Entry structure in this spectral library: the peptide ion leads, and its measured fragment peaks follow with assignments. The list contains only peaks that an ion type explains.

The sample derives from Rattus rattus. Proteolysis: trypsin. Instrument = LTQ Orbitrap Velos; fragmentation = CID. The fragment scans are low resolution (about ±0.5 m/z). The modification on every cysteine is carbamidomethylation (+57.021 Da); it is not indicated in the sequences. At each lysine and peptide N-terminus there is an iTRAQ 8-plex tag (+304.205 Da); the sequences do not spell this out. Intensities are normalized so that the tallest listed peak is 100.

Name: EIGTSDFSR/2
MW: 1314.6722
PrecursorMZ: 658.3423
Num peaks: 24
391.28 8 y3-H2O
406.35 5 a1
409.31 90 y3
410.26 14 y3 13C
434.30 90 b1
435.28 8 b1 13C
519.34 13 a2
547.36 33 b2
548.41 8 b2 13C
604.45 15 b3
611.33 11 y5
687.52 5 b4-H2O
705.45 6 b4
712.37 10 y6
751.41 7 y7-H2O
769.44 78 y7
770.47 21 y7 13C
864.58 6 y8-H2O
882.55 100 y8
883.52 40 y8 13C
889.53 8 b6-H2O
907.55 84 b6
908.56 26 b6 13C
1054.57 6 b7
Reliability: 99%

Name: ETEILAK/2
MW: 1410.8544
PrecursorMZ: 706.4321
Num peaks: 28
433.29 8 y1-H2O
434.34 97 b1
435.35 13 b1 13C
451.39 53 y1
452.38 8 y1 13C
505.32 16 y2-NH3
517.40 14 b2-H2O
522.41 45 y2
523.41 9 y2 13C
535.32 14 b2
635.44 100 y3
646.50 15 b3-H2O
664.46 57 b3
665.42 12 b3 13C
748.60 35 y4
749.58 17 y4 13C
777.54 67 b4
778.53 13 b4 13C
872.58 8 b5-H2O
877.69 18 y5
890.60 63 b5
891.61 19 b5 13C
943.48 11 b6-H2O
960.73 14 y6-H2O
961.64 50 b6
962.67 20 b6 13C
978.67 82 y6
979.68 37 y6 13C
Reliability: 99%